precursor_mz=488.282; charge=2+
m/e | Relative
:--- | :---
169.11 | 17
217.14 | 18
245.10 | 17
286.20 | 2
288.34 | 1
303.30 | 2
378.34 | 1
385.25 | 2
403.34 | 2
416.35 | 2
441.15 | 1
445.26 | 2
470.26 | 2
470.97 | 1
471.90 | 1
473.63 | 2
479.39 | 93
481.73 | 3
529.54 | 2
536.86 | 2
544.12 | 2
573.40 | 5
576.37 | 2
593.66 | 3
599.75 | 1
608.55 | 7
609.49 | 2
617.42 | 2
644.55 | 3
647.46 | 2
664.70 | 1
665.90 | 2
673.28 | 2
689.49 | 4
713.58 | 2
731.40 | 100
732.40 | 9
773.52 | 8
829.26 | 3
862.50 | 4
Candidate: LMSDILGVK
Confidence: confident
Mods: none
Measured neutral mass: 974.549 Da
Ion assignments: 217.14 -> a2 | 245.10 -> b2 | 303.30 -> y3 | 479.39 -> p-H2O++ | 644.55 -> y6 | 673.28 -> b6 | 731.40 -> y7 | 732.40 -> y7 isotope | 829.26 -> b8 | 862.50 -> y8

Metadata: Organisms in this study: Bathymodiolus thermophilus and Bathymodiolus azoricus. Conditions of this sample: material: gill tissue. The proteins had been digested by trypsin. Low-resolution MS/MS; allow 0.5 m/z on fragment masses.